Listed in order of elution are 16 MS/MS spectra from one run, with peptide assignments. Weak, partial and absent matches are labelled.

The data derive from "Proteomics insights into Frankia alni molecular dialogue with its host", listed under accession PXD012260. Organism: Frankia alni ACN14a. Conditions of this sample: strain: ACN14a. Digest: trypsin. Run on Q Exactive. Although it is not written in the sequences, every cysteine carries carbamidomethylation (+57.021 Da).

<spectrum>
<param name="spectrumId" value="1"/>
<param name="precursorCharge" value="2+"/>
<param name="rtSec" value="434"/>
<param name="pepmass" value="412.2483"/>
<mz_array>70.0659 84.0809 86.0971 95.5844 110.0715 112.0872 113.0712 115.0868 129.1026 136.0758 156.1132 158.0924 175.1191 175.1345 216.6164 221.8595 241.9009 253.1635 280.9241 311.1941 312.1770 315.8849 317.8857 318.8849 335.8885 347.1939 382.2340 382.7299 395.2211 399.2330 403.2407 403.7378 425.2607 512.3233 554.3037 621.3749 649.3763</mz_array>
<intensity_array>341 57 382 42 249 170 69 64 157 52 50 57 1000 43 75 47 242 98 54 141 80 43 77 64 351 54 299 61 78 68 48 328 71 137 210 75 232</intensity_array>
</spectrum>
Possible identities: no peptide assigned

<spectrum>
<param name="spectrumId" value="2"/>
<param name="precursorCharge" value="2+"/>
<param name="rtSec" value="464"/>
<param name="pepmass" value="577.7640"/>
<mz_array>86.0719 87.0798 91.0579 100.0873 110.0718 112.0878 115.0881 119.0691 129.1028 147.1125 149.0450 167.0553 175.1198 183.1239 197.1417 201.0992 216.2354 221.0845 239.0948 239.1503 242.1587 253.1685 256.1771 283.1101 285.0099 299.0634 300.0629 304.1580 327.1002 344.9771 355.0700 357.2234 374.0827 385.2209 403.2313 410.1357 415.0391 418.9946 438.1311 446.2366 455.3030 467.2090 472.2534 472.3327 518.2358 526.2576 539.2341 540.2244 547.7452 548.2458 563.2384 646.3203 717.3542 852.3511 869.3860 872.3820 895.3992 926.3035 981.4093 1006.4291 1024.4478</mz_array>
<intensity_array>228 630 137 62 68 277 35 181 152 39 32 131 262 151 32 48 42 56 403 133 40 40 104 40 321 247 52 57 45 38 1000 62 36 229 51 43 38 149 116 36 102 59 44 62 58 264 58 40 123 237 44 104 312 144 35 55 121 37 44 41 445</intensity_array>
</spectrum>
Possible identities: unknown

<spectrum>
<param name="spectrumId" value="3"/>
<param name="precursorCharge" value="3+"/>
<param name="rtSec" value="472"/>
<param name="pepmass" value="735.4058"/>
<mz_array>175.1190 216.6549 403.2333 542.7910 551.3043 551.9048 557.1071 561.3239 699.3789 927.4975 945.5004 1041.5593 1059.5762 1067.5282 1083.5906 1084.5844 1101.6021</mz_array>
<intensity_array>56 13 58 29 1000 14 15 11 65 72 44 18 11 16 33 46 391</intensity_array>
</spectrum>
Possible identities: unassigned

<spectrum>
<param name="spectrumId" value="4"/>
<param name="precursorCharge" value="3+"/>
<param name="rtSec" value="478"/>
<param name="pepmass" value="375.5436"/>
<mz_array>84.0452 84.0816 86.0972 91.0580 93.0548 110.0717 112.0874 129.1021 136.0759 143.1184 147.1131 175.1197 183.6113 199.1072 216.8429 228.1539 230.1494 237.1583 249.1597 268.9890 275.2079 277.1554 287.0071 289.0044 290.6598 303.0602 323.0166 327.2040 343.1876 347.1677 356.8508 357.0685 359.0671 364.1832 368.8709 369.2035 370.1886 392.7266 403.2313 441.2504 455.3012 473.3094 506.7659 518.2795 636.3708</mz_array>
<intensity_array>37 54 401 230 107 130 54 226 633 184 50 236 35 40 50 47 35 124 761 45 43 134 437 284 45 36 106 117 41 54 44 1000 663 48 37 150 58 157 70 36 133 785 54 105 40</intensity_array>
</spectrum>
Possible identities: no reliable match

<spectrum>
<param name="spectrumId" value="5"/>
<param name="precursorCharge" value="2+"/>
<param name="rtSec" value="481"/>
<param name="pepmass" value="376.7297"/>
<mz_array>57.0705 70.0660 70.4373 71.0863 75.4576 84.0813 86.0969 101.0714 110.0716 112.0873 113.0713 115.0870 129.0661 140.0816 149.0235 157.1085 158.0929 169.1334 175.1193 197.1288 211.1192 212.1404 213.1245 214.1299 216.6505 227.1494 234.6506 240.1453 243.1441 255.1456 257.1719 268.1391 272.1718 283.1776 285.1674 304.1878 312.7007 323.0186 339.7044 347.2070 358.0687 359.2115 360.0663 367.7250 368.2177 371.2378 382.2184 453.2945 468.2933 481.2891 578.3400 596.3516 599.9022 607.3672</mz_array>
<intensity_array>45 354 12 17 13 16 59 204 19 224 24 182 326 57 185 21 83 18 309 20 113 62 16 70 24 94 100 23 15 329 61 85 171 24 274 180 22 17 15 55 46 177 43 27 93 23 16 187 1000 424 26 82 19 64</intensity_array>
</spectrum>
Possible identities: no confident match

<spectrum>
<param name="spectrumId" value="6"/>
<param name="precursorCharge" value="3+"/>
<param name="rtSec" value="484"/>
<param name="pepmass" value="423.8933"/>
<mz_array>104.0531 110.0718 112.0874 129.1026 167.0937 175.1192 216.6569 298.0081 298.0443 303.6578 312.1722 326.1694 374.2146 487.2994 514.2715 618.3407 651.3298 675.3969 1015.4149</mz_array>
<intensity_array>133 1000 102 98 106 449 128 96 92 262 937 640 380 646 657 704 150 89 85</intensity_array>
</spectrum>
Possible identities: no confident match
A peptide near this m/z would explain some peaks: RATQGHMIAQR [z=3] - y1 175.1192, y3 374.2146, y4 487.2994, b5 514.2715, y5 618.3407, b6 651.3298

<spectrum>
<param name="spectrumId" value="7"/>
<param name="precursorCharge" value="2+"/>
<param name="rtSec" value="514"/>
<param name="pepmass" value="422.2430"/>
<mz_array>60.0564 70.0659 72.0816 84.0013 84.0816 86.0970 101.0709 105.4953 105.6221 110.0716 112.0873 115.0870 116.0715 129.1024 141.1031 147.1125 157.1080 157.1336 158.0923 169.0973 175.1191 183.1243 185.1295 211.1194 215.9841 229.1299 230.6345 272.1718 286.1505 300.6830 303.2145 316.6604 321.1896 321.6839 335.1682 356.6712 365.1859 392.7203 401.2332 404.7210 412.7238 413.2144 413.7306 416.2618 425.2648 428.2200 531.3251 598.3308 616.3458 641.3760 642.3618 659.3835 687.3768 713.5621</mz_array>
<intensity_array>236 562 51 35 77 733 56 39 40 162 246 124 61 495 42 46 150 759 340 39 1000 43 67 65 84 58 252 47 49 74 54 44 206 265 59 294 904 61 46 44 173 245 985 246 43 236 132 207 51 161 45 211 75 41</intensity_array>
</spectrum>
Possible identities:
#1 RAAELGAR 85%
Precursor mass error: -0.9 ppm
Bonds covered: 5 of 7
Peaks accounted for:
| m/z | ion |
|---|---|
| 86.0970 | imm L/I |
| 112.0873 | imm R-17 |
| 157.1080 | y1-18 |
| 158.0923 | y1-17 |
| 175.1191 | y1 |
| 211.1194 | b2-17 |
| 229.1299 | y2-17 |
| 286.1505 | y3-17 |
| 413.7306 | prec-17^2 |
| 416.2618 | y4 |
| 428.2200 | b4 |
| 598.3308 | b6 |
| 616.3458 | y6 |
| 687.3768 | y7 |

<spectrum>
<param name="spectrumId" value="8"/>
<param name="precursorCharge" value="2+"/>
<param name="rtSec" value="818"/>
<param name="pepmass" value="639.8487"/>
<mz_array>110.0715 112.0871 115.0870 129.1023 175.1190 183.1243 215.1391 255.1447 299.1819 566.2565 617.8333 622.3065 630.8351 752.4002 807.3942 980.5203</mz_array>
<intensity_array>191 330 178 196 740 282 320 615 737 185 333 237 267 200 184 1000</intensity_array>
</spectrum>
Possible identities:
#1 AARPTPSAPASPR 75%
Peaks accounted for:
| m/z | ion |
|---|---|
| 112.0871 | imm R-17 |
| 115.0870 | a2 |
| 175.1190 | y1 |
| 255.1447 | y2-17 |
| 299.1819 | b3 |
| 630.8351 | prec-18^2 |
| 752.4002 | b8 |
| 980.5203 | y10 |

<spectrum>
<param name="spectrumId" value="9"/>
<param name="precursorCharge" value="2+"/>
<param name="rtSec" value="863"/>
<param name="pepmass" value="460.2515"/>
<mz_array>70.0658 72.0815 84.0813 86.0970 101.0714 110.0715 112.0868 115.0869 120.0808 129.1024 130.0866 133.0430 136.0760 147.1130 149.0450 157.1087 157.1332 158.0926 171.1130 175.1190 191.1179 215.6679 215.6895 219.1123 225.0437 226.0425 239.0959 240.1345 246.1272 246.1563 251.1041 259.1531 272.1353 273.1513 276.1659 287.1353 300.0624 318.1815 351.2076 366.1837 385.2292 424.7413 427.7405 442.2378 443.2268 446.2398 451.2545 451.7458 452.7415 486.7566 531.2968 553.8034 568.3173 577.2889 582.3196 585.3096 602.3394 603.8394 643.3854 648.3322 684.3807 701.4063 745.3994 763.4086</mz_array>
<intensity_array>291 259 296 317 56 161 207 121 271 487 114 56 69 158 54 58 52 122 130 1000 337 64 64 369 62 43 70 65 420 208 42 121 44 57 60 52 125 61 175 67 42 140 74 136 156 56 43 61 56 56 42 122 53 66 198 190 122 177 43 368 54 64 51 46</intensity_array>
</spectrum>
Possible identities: no reliable match

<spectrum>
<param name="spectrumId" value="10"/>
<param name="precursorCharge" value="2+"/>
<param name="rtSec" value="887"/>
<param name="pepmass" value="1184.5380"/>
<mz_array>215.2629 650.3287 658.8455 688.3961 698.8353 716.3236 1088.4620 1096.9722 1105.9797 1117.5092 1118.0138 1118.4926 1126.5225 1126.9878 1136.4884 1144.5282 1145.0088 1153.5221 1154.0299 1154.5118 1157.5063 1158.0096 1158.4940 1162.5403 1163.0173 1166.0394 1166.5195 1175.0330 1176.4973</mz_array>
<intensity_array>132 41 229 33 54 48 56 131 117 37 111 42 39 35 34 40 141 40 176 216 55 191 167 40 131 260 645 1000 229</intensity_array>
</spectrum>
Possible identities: no reliable match

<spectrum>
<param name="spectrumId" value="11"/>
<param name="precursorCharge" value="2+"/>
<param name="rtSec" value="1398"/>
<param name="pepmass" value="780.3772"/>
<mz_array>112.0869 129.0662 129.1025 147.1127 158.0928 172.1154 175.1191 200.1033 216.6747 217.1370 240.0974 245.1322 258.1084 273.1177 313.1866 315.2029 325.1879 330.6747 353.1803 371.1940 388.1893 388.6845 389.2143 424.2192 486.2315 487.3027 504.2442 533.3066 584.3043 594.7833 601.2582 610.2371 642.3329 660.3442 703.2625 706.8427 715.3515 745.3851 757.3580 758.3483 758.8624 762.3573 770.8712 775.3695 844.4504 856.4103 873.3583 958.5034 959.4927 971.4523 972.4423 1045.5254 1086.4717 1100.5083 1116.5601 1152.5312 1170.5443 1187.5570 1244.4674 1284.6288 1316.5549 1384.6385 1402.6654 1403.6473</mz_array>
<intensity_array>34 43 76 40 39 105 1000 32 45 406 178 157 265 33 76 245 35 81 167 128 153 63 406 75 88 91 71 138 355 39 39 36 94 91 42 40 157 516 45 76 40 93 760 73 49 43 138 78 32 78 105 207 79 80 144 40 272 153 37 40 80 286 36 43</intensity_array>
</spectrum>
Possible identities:
#1 EQLAQVDDRDVDR with an M+1 precursor 90%
Bonds covered: 8 of 12
Peaks accounted for:
| m/z | ion |
|---|---|
| 112.0869 | imm R-17 |
| 158.0928 | y1-17 |
| 175.1191 | y1 |
| 200.1033 | AQ internal |
| 240.0974 | b2-18 |
| 258.1084 | b2 |
| 273.1177 | y2-17 |
| 313.1866 | QLA internal |
| 353.1803 | b3-18 |
| 371.1940 | b3 |
| 388.1893 | y6^2 |
| 389.2143 | y3 |
| 424.2192 | b4-18 |
| 486.2315 | y4-18 |
| 504.2442 | y4 |
| 594.7833 | y10^2 |
| 642.3329 | y5-18 |
| 660.3442 | y5 |
| 706.8427 | y12-17^2 |
| 715.3515 | y12^2 |
| 757.3580 | y6-18 |
| 758.3483 | y6-17 |
| 770.8712 | prec-18^2 |
| 775.3695 | y6 |
| 971.4523 | y8-18 |
| 972.4423 | y8-17 |
| 1100.5083 | y9-17 |
| 1152.5312 | b10-18 |
| 1170.5443 | b10 |
| 1284.6288 | y11-17 |
| 1384.6385 | b12 |

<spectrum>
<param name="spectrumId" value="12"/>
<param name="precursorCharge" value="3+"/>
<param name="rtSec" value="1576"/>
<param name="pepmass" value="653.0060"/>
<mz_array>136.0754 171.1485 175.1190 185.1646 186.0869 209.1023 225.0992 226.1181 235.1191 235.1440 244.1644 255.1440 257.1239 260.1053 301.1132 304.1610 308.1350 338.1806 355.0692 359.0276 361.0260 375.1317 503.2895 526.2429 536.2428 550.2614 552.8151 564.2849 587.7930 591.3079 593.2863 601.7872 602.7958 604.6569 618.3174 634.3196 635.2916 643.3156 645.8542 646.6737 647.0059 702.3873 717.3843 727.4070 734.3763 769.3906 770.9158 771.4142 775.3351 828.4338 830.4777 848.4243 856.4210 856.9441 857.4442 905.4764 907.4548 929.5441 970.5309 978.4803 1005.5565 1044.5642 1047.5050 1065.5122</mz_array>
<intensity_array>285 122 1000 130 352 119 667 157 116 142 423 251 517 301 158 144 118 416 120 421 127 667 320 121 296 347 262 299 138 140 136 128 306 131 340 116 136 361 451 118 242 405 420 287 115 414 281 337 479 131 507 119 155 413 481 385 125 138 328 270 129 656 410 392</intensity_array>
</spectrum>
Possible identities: not identified

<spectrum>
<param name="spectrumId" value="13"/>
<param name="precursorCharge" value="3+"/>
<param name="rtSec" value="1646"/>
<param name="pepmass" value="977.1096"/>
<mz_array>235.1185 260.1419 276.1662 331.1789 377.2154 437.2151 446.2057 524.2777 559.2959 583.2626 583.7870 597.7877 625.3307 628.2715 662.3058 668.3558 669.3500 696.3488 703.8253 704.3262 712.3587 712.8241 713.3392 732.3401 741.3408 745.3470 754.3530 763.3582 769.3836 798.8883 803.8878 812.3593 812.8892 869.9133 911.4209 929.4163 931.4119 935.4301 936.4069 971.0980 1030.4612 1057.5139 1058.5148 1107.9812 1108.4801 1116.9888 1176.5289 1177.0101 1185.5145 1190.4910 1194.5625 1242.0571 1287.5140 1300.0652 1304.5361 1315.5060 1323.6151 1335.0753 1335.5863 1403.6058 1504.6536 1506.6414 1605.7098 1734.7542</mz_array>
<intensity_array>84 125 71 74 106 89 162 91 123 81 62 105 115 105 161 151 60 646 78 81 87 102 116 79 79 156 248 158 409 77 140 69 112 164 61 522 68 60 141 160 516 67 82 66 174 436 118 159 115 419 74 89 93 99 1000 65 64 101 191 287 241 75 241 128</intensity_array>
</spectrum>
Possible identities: none found
A peptide near this m/z would explain some peaks: MKADIHPTYHETTVNCTCGSTFTTR [z=3] - b2 260.1419, y2 276.1662, b3 331.1789, y3 377.2154, b4 446.2057, y5 625.3307, b6 696.3488, y6 712.3587, y7 769.3836, y8 929.4163, y9 1030.4612, b9 1057.5139, y10 1190.4910, y11 1304.5361, b11 1323.6151, y12 1403.6058, y13 1504.6536, y14 1605.7098

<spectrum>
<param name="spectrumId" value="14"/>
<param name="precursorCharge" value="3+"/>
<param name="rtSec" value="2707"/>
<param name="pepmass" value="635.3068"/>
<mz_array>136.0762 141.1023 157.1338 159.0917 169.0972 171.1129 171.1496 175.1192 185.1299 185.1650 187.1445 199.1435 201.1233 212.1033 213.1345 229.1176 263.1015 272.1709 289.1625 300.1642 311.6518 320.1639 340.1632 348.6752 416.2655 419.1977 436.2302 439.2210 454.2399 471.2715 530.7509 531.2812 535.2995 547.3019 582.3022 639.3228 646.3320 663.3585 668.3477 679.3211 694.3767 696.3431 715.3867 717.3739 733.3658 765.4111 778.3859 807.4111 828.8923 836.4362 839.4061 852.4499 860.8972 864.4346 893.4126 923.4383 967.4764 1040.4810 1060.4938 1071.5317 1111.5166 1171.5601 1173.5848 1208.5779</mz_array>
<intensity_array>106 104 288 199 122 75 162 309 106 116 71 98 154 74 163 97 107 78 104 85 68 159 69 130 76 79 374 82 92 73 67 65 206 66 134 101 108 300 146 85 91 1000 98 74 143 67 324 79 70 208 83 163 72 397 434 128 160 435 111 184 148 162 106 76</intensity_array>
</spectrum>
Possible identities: none found

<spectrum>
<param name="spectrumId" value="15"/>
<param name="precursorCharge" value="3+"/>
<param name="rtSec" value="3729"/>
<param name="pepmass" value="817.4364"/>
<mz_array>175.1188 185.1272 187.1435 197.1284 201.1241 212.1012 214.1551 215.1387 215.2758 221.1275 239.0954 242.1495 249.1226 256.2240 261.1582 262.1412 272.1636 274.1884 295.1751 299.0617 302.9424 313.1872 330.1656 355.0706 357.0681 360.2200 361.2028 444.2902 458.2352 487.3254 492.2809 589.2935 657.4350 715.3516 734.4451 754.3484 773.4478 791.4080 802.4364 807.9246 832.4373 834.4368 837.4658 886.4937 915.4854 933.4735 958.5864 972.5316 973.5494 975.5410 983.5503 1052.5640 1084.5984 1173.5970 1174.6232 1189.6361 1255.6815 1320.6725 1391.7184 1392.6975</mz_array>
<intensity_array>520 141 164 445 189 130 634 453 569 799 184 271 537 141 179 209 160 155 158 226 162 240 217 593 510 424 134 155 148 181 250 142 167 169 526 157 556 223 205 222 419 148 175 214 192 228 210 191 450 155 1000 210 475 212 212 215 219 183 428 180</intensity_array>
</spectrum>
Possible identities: unknown

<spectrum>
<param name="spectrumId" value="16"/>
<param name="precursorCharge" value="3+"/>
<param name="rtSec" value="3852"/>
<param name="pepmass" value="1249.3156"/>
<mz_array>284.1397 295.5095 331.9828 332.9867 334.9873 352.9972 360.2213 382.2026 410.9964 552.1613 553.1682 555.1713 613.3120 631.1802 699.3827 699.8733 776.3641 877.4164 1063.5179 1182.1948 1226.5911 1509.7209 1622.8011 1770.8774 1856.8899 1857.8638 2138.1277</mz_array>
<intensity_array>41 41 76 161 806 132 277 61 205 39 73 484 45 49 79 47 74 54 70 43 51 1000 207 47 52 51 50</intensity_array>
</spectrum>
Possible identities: no reliable match